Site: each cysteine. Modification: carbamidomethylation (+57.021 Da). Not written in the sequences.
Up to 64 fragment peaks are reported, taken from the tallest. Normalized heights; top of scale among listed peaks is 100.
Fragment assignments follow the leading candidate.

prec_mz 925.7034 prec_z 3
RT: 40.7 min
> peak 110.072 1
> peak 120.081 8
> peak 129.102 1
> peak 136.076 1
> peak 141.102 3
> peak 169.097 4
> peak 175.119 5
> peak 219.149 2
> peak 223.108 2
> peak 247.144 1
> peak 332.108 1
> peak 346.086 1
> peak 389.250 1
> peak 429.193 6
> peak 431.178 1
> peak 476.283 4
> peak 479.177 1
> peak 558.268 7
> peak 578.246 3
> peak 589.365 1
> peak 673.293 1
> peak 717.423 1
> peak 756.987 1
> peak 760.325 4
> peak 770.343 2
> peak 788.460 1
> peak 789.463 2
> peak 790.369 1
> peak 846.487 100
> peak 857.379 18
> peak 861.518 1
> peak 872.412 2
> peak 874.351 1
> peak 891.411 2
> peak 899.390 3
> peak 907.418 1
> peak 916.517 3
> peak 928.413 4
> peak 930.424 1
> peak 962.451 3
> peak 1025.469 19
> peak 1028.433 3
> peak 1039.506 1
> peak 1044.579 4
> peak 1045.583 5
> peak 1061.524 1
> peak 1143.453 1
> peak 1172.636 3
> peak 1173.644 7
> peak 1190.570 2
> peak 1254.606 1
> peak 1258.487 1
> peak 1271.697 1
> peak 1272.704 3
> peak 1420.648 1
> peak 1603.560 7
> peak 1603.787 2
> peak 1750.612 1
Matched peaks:
y_1 +R: 175.119
y_4 +GYY: 558.268
y_5 +D: 673.293
y_6 +S: 760.325
y_7 +P: 857.379
y_7++: 429.193
y_8 +A: 928.413
y_9 +P: 1025.469
b_6: 770.343
b_7 +E: 899.390
b_8 +E: 1028.433
b_9 +D: 1143.453
b_10 +D: 1258.487
b_13 +DDD: 1603.560
a_2: 223.108
DDD internal: 346.086
Imm-F: 120.081
Imm-Y: 136.076
Rank 1: SYSRFEEEDDDDDFPAPSDGYYR
Estimated confidence: 99%
Also possible: none in contention
Modifications: none; Elemental formula: C120H159N29O48; Calculated mass: 2774.0892 Da; Explained intensity: 35%; Bonds covered: 13 of 22; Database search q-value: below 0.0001; Neutral mass: 2774.088 Da; Residues the ladder does not order: S1-E6, G20-Y22

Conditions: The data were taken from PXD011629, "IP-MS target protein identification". Sample conditions: material: SDS-PAGE gel band of immunoprecipitate; treatment: immunoprecipitation with monoclonal antibody; extract: antibody pull-down, in-gel digest. Proteins were cut into peptides with trypsin. Fragmentation method: HCD.